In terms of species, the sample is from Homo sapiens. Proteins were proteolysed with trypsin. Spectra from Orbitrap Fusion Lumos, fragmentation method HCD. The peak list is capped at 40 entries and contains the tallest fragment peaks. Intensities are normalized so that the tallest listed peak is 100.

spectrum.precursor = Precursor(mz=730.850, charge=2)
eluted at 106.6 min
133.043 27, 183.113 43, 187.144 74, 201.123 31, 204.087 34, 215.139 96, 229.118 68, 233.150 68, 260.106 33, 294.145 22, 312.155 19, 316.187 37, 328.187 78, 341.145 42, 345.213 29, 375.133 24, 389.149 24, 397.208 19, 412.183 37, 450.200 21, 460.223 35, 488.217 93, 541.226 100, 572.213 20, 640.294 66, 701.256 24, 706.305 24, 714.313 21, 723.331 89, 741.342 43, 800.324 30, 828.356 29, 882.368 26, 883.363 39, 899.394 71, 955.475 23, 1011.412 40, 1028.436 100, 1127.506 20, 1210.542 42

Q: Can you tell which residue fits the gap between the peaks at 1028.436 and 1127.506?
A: The separation is 99.070, consistent with valine (V) at residue mass 99.068.

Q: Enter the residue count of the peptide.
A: 13 residues long.

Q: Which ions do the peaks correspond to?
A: imm. C(cam) (133.043), a2+ (201.123), y2-H2O+ (215.139), b2+ (229.118), y2+ (233.150), int VC(cam) (260.106), y3-H2O+ (316.187), b3+ (328.187), int PEN (341.145), int DVC(cam) (375.133), int PENA (412.183), a4+ (460.223), b4+ (488.217), int PENAE (541.226), int PENAEV (640.294), b6+ (714.313), b7+ (828.356), b8-NH3+ (882.368), b8+ (899.394), y9-H2O+ (955.475), b9-NH3+ (1011.412), b9+ (1028.436), b10+ (1127.506), b11-H2O+ (1210.542)

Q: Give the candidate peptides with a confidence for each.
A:
1) IDVC(cam)PENAEVTLT, 0.99

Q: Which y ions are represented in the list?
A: y2.

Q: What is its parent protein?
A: Cartilage oligomeric matrix protein (COMP, P49747), residues 517 to 529; number of other genes with the same peptide: 1.